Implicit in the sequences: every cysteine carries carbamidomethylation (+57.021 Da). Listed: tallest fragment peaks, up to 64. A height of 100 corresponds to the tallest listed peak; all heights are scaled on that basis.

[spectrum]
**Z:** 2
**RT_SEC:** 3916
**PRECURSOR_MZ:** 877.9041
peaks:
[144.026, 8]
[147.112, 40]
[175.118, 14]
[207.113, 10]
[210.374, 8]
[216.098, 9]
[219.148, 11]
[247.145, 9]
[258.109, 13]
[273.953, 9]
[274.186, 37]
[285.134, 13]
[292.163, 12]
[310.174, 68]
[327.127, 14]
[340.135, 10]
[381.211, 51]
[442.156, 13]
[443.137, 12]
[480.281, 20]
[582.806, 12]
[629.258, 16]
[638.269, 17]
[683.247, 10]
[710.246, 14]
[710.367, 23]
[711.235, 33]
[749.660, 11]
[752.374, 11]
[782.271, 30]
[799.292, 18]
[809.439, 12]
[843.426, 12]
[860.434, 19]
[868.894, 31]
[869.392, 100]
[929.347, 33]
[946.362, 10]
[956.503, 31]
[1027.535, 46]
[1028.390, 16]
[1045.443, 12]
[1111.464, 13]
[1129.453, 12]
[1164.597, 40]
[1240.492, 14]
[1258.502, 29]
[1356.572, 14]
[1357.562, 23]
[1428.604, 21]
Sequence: QSEDMHAFVTEVAYK [0.99]
Calculated monoisotopic mass: 1753.7981 Da
Mass error: -2.6 ppm
Bond coverage: 10 of 14
Precursor neutral mass: 1753.794 Da
Order taken from the database: Q1-S2, E3-M5, T10-E11
Peak labels: 869.392 prec-NH3(2+), 310.174 y2, 381.211 y3, 1027.535 y9, 147.112 y1, 1164.597 y10, 711.235 b6-NH3, 929.347 b8-NH3, 956.503 y8, 868.894 prec-H2O(2+), 782.271 b7-NH3, 1258.502 b11-NH3, 1357.562 b12-NH3, 710.367 y6, 1428.604 b13-NH3, 480.281 y4, 799.292 b7, 638.269 b11(2+), 1028.390 b9-NH3, 629.258 b11-H2O(2+), 1356.572 b12-H2O, 710.246 b6-H2O, 327.127 b3-H2O, 442.156 b4-H2O, 1045.443 b9, 809.439 y7, 1129.453 b10-NH3, 443.137 b4-NH3, 292.163 y2-H2O, 582.806 y10(2+), 219.148 int. FV-CO, 946.362 b8, 247.145 int. FV, 216.098 b2

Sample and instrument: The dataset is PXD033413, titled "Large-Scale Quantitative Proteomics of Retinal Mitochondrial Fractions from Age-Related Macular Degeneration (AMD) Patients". The sample derives from Homo sapiens. Protein cleavage by trypsin. Instrument | Orbitrap Fusion Lumos.